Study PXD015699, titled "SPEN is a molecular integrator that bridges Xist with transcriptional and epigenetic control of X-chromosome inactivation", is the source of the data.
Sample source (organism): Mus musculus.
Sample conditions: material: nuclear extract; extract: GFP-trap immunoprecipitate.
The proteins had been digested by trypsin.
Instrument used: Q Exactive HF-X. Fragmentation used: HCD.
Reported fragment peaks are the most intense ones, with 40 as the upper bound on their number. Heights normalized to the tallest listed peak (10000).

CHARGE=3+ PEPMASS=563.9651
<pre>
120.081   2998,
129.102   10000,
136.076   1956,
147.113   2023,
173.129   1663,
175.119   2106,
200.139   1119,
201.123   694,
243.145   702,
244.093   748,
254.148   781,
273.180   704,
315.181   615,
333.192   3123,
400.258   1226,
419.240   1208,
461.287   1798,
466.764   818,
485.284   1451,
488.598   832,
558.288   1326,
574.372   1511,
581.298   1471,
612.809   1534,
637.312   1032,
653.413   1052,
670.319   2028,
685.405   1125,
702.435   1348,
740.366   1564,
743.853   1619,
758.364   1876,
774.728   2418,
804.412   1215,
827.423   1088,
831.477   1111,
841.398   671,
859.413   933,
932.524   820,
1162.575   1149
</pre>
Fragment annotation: 129.102 (y1-H2O), 147.113 (y1), 200.139 (b2), 315.181 (y2-H2O), 333.192 (y2), 400.258 (b4), 461.287 (y3), 466.764 (y7^2+), 558.288 (parent-NH3^3+), 574.372 (y4), 637.312 (y10-NH3^2+), 685.405 (y5-NH3), 702.435 (y5), 740.366 (b7-H2O), 758.364 (b7), 831.477 (y6), 841.398 (b8-H2O), 859.413 (b8), 932.524 (y7), 1162.575 (y9)
Peptide call: KATVQDDTEQLKWK
Assignment confidence: 99%
Mods: none; Calculated mass: 1688.8733 Da; Precursor mass error: +0.1 ppm; Backbone bonds with an ion: 10 of 13; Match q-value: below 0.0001; Protein's organism: Mus musculus; Measured neutral mass: 1688.873 Da